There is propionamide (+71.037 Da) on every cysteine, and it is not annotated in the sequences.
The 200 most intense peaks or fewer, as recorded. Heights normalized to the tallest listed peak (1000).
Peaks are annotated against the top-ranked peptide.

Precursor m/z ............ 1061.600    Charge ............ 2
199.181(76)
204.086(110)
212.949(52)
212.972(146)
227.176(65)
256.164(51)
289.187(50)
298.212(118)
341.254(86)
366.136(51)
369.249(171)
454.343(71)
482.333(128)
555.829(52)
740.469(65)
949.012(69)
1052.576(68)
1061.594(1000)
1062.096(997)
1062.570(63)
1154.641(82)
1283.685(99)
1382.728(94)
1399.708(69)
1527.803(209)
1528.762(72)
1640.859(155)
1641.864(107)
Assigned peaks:
* 1061.59 = precursor 2+
* 1062.10 = precursor 2+ isotope
* 369.25 = b4
* 1640.86 = y16
* 482.33 = b5
* 298.21 = b3
* 1641.86 = y16 isotope
* 1382.73 = b14
* 341.25 = a4
* 199.18 = a2
* 740.47 = y7
* 227.18 = b2
* 256.16 = LAA internal
* 289.19 = y3
Putative peptide: LLAALLEDEGGSGRPLLQAAK (90%)
Calculated monoisotopic mass: 2121.1794 Da
Matched intensity: 72%
Backbone bonds with an ion: 6 of 20
Taxon: Bos taurus

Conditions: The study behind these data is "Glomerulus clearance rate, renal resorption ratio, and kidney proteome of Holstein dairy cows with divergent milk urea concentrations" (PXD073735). Sample species: Bos taurus. Recorded for this sample: strain: German Holstein; material: kidney cortex and medulla; medium: total mixed ration, 15% crude protein. Proteolysis was carried out with trypsin. Analysis was carried out on Q Exactive HF.